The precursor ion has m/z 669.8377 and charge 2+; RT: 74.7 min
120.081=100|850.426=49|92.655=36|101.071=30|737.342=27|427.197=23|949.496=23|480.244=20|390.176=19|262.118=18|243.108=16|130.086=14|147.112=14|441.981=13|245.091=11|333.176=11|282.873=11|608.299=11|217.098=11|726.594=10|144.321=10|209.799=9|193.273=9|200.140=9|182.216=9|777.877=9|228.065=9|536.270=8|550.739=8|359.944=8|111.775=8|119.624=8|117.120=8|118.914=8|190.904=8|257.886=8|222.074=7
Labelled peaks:
y1 147.112
y3 333.176
y4 480.244
y5 608.299
y6 737.342
y7 850.426
y8 949.496
b2 262.118
b3 390.176
y1-17 130.086
b2-17 245.091
int(NQ) 243.108
imm(Q) 101.071
imm(F) 120.081
Peptide candidates:
1. FNQVLEQFGEK - high, 99%
Mods: none | Chemical formula: C61H91N15O19 | Theoretical neutral mass: 1337.6616 Da | Precursor mass error: -0.5 ppm | Bonds covered: 8 of 10 | From protein: 26S proteasome non-ATPase regulatory subunit 3 (PSMD3, A0A671WHM3) | Species: Sparus aurata | Measured neutral mass: 1337.661 Da

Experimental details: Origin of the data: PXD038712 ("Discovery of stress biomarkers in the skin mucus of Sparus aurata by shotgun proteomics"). The analysed material came from Sparus aurata. Protein cleavage by trypsin. Mass spectrometer used: Q Exactive.